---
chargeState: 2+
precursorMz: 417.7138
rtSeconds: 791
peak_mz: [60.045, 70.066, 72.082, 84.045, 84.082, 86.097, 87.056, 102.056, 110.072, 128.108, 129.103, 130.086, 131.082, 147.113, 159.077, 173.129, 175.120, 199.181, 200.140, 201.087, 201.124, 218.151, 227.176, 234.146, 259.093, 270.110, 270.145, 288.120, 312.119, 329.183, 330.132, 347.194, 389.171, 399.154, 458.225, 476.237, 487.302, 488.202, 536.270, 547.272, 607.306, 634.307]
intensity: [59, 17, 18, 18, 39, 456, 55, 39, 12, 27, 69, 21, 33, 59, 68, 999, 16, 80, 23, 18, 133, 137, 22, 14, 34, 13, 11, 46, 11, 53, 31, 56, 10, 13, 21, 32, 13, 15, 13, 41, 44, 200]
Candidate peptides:
- SLSAEEAK (prob. 99%)
Elemental formula: C34H59N9O15
Error: -0.0 ppm
Matched intensity: 88%
Species: Gibberella zeae
Observed mass: 833.413 Da
Stretches of unproven order: S1-L2
Marked peaks:
60.045,a1
84.045,imm. E-H2O
84.082,imm. K-NH3
86.097,imm. L/I
102.056,imm. E
129.103,y1-H2O
130.086,y1-NH3
131.082,internal-SA-CO
147.113,y1
159.077,internal-SA
173.129,a2
200.140,y2-H2O
201.087,internal-AE
201.124,b2
218.151,y2
259.093,internal-EE
270.110,internal-SAE-H2O
270.145,b3-H2O
288.120,internal-SAE
312.119,internal-AEE-H2O
329.183,y3-H2O
330.132,internal-AEE
347.194,y3
458.225,y4-H2O
476.237,y4
547.272,y5
634.307,y6

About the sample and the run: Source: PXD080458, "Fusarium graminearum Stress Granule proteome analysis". Origin (species): Fusarium graminearum. Experimental condition: extract: stress granule-enriched fraction. Digestion: trypsin. Spectrometer: Q Exactive.